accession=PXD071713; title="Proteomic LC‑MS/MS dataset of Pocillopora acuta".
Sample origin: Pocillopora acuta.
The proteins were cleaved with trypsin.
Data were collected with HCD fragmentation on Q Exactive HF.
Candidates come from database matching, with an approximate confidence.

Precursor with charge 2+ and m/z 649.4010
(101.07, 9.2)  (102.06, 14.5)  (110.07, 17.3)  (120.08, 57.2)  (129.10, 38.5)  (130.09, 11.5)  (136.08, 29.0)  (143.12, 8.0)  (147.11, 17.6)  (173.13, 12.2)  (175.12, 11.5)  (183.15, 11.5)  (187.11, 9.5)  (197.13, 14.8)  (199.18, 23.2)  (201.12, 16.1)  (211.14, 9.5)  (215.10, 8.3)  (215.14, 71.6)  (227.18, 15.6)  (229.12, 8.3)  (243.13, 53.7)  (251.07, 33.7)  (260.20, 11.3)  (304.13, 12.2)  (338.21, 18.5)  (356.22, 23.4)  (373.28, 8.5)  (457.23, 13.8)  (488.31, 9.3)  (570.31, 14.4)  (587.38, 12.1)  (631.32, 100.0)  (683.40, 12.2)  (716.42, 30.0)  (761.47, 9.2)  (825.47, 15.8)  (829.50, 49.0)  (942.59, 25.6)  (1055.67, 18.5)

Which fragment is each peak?
147.11: y1
260.20: y2
373.28: y3
488.31: y4
587.38: y5
716.42: y6
829.50: y7
942.59: y8
1055.67: y9
243.13: b2
356.22: b3
129.10: y1-18
130.09: y1-17
338.21: b3-18
102.06: a1
215.14: a2
187.11: int. VD-28
199.18: int. IL-28
201.12: int. EV-28
215.10: int. VD
227.18: int. IL
229.12: int. EV
457.23: int. LEVD

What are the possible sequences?
EILLLEVDLIK (99%)

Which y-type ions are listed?
y1, y2, y3, y4, y5, y6, y7, y8 and y9.